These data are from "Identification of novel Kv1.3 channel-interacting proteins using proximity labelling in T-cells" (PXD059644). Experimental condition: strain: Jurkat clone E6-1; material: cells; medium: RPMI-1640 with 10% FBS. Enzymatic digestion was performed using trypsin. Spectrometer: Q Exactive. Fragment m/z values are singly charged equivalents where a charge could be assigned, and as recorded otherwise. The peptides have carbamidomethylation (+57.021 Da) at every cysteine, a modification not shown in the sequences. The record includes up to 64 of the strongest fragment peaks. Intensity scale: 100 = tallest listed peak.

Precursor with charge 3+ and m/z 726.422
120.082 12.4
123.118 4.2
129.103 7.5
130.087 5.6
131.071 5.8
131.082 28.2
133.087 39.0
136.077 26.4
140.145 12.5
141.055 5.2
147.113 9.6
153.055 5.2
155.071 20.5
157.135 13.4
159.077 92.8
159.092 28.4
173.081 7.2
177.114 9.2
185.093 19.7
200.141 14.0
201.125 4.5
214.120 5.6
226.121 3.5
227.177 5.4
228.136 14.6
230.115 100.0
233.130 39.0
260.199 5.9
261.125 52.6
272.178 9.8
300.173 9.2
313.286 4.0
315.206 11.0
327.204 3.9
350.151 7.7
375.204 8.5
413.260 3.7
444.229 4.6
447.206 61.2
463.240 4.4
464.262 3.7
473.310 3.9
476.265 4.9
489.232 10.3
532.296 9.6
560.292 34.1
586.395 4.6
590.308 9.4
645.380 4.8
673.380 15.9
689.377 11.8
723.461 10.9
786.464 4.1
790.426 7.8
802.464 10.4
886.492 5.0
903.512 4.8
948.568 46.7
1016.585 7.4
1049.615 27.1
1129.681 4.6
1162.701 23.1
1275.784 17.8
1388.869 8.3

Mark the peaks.
y1+ 147.113
y2+ 260.199
y4+ 473.310
y5+ 586.395
y6+ 723.461
y8+ 948.568
y9+ 1049.615
y10+ 1162.701
y11+ 1275.784
y12+ 1388.869
b2+ 159.077
b3+ 230.115
y1-H2O+ 129.103
y1-NH3+ 130.087
a2+ 131.082
int LN-CO 200.141
int NV 214.120
int PQ 226.121
int LL 227.177
int LN 228.136
int PY-CO 233.130
int PY 261.125
int WL-CO 272.178
int WL 300.173
int LNV 327.204
int YW 350.151
int WLL 413.260
int PYW 447.206
int YWL 463.240
int HLNV 464.262
int PQHL 476.265
int IPYW 560.292
int PQHLN 590.308
int PQHLNV 689.377
int PYWLLL 786.464
imm. Y 136.077
imm. W 159.092

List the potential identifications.
SAAIPYWLLLTPQHLNVIK, very strong, 99%

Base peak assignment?
The annotation at m/z 230.115 is b3+, which stands for the first 3 residues (SAA), charge 1+.